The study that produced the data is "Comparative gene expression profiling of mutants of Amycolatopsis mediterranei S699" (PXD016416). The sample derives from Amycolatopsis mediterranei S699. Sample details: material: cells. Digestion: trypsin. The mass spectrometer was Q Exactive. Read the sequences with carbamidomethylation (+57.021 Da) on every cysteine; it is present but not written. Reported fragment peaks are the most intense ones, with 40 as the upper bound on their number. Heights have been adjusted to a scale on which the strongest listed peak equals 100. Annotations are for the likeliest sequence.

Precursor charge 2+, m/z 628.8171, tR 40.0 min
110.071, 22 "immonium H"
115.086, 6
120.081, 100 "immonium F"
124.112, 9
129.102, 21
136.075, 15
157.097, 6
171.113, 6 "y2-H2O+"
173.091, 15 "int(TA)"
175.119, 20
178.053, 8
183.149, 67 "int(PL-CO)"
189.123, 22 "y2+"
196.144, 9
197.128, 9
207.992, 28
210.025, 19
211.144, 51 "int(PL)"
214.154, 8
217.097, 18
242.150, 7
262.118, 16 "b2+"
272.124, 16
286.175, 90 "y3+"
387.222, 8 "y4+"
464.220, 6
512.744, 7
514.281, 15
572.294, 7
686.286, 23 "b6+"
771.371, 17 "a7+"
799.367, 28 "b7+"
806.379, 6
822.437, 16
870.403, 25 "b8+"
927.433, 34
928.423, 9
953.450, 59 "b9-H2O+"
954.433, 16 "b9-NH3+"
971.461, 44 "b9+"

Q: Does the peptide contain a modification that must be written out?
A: Nope.

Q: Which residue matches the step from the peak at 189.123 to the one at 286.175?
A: The gap equals 97.052 and corresponds to proline (P), which has a residue mass of 97.053.

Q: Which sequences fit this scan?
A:
1. FNDTAHLATPLG | 99%

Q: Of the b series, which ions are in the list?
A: b2, b6, b7, b8 and b9.